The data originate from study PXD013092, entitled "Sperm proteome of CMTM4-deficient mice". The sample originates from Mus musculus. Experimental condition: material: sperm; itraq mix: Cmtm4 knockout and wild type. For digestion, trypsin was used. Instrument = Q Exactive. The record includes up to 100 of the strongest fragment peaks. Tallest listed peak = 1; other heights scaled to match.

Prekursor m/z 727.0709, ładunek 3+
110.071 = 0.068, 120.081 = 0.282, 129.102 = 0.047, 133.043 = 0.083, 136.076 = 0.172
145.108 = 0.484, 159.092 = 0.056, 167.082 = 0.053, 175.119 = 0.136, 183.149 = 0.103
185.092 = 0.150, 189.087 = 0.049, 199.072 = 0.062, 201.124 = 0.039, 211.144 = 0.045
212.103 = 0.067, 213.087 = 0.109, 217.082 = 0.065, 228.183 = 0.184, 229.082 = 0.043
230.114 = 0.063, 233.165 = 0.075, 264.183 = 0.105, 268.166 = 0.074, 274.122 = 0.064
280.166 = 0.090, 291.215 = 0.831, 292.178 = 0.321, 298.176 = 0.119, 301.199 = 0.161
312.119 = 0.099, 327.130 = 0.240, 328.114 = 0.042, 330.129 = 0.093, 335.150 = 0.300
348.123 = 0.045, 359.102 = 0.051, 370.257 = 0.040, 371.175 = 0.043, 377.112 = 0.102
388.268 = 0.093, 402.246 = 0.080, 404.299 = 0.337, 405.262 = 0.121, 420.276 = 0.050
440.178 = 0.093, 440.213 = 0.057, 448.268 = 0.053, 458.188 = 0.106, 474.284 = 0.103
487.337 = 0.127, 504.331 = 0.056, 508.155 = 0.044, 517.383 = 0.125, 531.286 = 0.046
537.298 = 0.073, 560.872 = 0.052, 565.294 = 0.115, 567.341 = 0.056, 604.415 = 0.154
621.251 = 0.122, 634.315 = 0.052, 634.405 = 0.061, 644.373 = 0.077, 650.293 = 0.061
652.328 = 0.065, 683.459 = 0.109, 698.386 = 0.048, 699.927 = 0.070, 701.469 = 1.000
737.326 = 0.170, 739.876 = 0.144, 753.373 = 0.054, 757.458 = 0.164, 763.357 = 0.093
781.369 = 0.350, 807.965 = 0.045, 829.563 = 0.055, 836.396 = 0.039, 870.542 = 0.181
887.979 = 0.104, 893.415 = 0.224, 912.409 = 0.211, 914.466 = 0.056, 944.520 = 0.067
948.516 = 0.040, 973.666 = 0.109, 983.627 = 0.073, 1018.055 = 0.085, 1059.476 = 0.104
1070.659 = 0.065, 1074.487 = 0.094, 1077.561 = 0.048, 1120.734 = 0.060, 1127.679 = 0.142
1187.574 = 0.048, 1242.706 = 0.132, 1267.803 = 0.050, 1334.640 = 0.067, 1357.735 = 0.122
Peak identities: 291.215: y1, 404.299: y2, 517.383: y3, 604.415: y4, 701.469: y5, 973.666: y6, 487.337: y6(2+), 1120.734: y7, 560.872: y7(2+), 1267.803: y8, 634.405: y8(2+), 699.927: y9(2+), 807.965: y11(2+), 887.979: y12(2+), 944.520: y13(2+), 292.178: b1, 405.262: b2, 565.294: b3, 652.328: b4, 781.369: b5, 912.409: b6, 1059.476: b7, 739.876: b9(2+), 683.459: y5-18, 634.315: b4-18, 763.357: b5-18, 264.183: a1, 537.298: a3, 753.373: a5, 167.082: internal PS-18, 185.092: internal PS, 189.087: internal SE-28, 199.072: internal SE-18, 201.124: internal SL, 217.082: internal SE, 274.122: internal LC(+57.02), 280.166: internal PSL-18, 298.176: internal PSL, 348.123: internal SEM, 359.102: internal C(+57.02)SE-18, 370.257: internal K(+144.10)P, 377.112: internal C(+57.02)SE, 420.276: internal FK(+144.10), 508.155: internal C(+57.02)SEM, 567.341: internal FFK(+144.10), 698.386: internal MFFK(+144.10), 120.081: imm F, 133.043: imm C(cam), 145.108: cleaved tag
ID: (+144.10)-FLC(+57.02)SEMFFK(+144.10)PSLIK(+144.10) (prob. 0.99)
Chemical formula: C95[13C]9H163N20[15N]3O23S2
Error: -1.7 ppm
Intensity explained: 59%
Cleavages seen: 13 of 13
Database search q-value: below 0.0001
Source protein: Actin-like protein 7A (Actl7a, Q9QY84)
Location: 321-334
Neutral mass: 2178.191 Da
Residues whose order the peaks leave open: none